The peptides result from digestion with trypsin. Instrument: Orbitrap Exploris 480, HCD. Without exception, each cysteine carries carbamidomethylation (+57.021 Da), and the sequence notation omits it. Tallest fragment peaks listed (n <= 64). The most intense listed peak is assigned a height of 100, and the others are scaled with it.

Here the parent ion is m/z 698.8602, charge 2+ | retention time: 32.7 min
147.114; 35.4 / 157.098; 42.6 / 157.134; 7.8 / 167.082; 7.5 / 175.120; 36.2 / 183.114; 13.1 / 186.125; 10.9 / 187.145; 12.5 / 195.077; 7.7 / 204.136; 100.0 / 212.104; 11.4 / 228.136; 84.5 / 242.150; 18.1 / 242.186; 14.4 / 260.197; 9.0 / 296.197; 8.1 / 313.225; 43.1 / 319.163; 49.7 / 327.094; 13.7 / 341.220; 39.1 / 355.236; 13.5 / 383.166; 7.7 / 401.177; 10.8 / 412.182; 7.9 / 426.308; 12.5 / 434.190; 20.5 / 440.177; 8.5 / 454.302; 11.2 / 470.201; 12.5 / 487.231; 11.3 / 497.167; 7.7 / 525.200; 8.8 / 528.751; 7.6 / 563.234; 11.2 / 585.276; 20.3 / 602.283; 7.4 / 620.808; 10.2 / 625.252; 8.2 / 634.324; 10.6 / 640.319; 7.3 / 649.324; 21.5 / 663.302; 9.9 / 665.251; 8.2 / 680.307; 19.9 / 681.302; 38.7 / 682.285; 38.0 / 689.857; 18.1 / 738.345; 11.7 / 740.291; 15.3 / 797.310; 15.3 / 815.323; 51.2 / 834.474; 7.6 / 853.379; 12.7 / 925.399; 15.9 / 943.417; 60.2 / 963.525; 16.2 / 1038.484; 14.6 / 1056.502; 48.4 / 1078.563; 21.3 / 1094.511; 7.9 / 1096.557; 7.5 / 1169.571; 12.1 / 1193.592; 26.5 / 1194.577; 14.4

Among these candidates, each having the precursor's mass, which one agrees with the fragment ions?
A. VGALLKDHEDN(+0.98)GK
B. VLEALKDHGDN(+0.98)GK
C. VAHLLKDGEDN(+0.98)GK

VGALLKDHEDN(+0.98)GK (A). In terms of matched b and y ions, the counts are 18 for A, 8 for B and 10 for C.

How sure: 0.99
Assignments: 147.114 = y(1); 204.136 = y(2); 319.163 = y(3); 434.190 = y(4); 563.234 = y(5); 815.323 = y(7); 943.417 = y(8); 1056.502 = y(9); 528.751 = y(9)^2; 620.808 = y(11)^2; 649.324 = y(12)^2; 157.098 = b(2); 228.136 = b(3); 341.220 = b(4); 454.302 = b(5); 963.525 = b(9); 1078.563 = b(10); 1193.592 = b(11); 186.125 = y(2)-18; 682.285 = y(6)-18; 797.310 = y(7)-18; 925.399 = y(8)-18; 1038.484 = y(9)-18; 640.319 = y(12)-18^2; 313.225 = a(4); 426.308 = a(5); 689.857 = precursor-18^2; 242.150 = GAL internal; 242.186 = LK internal; 355.236 = GALL internal; 497.167 = DHED internal